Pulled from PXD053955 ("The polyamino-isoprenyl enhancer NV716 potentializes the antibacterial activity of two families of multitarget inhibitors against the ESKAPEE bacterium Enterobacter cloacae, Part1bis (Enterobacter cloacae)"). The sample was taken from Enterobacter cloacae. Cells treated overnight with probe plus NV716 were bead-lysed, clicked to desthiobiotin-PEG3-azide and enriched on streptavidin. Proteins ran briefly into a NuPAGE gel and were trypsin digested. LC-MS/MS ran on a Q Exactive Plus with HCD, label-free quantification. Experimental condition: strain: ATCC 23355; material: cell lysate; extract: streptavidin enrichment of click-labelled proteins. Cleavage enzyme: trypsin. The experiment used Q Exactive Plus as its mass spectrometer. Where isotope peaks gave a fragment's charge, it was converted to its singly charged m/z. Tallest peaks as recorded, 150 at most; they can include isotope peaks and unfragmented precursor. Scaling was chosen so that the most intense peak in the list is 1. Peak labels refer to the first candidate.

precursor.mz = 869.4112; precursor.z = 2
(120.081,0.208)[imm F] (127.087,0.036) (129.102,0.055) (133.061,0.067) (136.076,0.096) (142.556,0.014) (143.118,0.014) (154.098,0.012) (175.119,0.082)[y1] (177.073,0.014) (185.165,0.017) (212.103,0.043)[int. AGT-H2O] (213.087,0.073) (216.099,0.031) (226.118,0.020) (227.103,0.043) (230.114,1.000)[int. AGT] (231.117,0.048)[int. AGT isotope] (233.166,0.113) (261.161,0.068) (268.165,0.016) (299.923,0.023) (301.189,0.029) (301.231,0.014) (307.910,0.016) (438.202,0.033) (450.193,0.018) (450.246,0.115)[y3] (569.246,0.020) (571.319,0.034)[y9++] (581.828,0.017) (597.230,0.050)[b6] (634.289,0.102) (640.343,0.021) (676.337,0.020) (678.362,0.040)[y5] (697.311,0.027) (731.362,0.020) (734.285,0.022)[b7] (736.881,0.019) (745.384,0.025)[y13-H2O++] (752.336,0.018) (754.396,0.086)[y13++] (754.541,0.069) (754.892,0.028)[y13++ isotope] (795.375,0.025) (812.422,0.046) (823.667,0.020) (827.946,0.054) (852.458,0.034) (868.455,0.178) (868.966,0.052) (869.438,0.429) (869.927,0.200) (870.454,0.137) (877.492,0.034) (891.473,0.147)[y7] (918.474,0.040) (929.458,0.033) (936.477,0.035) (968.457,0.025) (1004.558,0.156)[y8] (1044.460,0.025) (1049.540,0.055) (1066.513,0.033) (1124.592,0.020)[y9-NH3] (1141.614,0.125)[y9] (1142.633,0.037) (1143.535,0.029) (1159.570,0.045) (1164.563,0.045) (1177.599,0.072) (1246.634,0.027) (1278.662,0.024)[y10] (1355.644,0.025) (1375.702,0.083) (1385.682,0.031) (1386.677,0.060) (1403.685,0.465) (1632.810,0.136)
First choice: DDAGTHHLNVLDFQR (prob. 90%)
Modifications: none; Monoisotopic mass: 1736.8230 Da; Matched intensity: 38%; Bond coverage: 8 of 14; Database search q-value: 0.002; Source protein: 1,4-dihydroxy-2-naphthoyl-CoA synthase (menB, A0A7H8UEQ3); Location: 99-113; Residues the ladder does not order: A3-T5, N9-V10, L11-D12, F13-Q14